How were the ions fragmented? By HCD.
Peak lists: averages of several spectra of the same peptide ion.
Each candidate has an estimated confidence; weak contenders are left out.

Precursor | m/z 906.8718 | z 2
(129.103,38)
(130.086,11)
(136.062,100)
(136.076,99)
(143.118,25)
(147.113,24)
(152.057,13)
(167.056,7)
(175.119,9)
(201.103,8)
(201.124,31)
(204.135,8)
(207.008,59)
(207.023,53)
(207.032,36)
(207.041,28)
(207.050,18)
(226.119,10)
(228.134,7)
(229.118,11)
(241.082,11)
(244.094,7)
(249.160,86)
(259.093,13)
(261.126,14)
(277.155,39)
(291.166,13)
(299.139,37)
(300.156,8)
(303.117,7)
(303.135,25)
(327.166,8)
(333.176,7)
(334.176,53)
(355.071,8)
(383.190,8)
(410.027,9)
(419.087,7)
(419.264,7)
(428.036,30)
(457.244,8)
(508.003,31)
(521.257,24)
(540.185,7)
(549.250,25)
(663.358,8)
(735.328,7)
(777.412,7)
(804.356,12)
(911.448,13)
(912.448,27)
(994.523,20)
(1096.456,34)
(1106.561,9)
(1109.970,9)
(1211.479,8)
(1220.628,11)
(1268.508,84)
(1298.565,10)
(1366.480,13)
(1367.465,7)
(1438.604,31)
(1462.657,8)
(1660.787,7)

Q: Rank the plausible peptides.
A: YLGIGDYES(ph)WSEADK
How sure: near certain
Other contenders: none

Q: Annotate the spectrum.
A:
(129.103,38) y1-H2O
(130.086,11) y1-NH3
(136.062,100) unassigned
(136.076,99) imm Y
(143.118,25) unassigned
(147.113,24) y1
(152.057,13) unassigned
(167.056,7) unassigned
(175.119,9) unassigned
(201.103,8) unassigned
(201.124,31) unassigned
(204.135,8) unassigned
(207.008,59) unassigned
(207.023,53) unassigned
(207.032,36) unassigned
(207.041,28) unassigned
(207.050,18) unassigned
(226.119,10) unassigned
(228.134,7) int GIG
(229.118,11) unassigned
(241.082,11) unassigned
(244.094,7) unassigned
(249.160,86) a2
(259.093,13) unassigned
(261.126,14) unassigned
(277.155,39) b2
(291.166,13) unassigned
(299.139,37) unassigned
(300.156,8) unassigned
(303.117,7) unassigned
(303.135,25) unassigned
(327.166,8) unassigned
(333.176,7) y3
(334.176,53) b3
(355.071,8) unassigned
(383.190,8) unassigned
(410.027,9) unassigned
(419.087,7) unassigned
(419.264,7) unassigned
(428.036,30) unassigned
(457.244,8) unassigned
(508.003,31) unassigned
(521.257,24) unassigned
(540.185,7) unassigned
(549.250,25) y5
(663.358,8) unassigned
(735.328,7) y6
(777.412,7) unassigned
(804.356,12) y7-H3PO4
(911.448,13) unassigned
(912.448,27) unassigned
(994.523,20) unassigned
(1096.456,34) y9-H3PO4
(1106.561,9) unassigned
(1109.970,9) unassigned
(1211.479,8) y10-H3PO4
(1220.628,11) unassigned
(1268.508,84) y11-H3PO4
(1298.565,10) unassigned
(1366.480,13) y11
(1367.465,7) y11 M+1
(1438.604,31) y13-H3PO4
(1462.657,8) unassigned
(1660.787,7) unassigned

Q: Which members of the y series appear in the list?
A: y1, y3, y5, y6 and y11.